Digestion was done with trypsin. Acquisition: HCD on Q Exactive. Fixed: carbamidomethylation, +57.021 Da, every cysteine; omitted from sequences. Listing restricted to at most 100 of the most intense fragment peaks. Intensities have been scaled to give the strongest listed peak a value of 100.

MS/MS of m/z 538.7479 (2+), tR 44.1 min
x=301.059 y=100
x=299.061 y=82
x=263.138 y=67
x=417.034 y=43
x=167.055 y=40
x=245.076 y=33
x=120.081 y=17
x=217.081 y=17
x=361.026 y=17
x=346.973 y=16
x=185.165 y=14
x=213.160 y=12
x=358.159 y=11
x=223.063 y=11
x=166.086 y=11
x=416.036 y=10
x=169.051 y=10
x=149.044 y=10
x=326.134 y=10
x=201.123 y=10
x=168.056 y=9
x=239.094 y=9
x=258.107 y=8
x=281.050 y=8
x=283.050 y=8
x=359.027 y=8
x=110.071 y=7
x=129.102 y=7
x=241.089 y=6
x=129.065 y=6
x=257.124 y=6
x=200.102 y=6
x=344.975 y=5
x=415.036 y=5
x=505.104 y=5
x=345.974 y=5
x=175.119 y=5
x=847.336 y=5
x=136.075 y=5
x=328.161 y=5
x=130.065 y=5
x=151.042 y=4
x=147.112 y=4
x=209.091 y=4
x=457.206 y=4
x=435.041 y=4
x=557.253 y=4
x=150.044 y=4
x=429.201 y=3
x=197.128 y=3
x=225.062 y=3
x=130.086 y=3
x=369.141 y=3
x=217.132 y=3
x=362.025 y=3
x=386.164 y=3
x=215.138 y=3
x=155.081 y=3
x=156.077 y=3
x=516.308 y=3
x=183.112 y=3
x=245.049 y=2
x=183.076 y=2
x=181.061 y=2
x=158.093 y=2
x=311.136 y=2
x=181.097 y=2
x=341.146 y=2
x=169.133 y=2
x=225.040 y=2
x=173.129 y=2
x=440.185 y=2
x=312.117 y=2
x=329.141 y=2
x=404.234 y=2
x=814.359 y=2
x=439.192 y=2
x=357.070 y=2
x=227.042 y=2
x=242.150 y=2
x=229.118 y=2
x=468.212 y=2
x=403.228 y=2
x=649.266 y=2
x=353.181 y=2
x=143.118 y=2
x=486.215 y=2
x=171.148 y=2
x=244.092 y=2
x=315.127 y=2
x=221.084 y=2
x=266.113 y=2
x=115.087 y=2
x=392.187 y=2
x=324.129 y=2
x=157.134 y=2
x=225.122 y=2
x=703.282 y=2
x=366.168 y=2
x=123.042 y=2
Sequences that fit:
#1 DELAGAQEPF (prob. 99%)
Modifications: none | Molecular formula: C47H69N11O18 | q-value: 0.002 | Measured neutral mass: 1075.481 Da
Marked peaks: Imm-F (120.081); y1 (166.086); internal AGA (200.102); a2 (217.081); internal LAG (242.150); b2 (245.076); internal GAQ (257.124); y2 (263.138); internal AGAQ (328.161); b3 (358.159); internal GAQE (386.164); y3 (392.187); b4 (429.201); b5-H2O (468.212); b5 (486.215); b6 (557.253); b8 (814.359)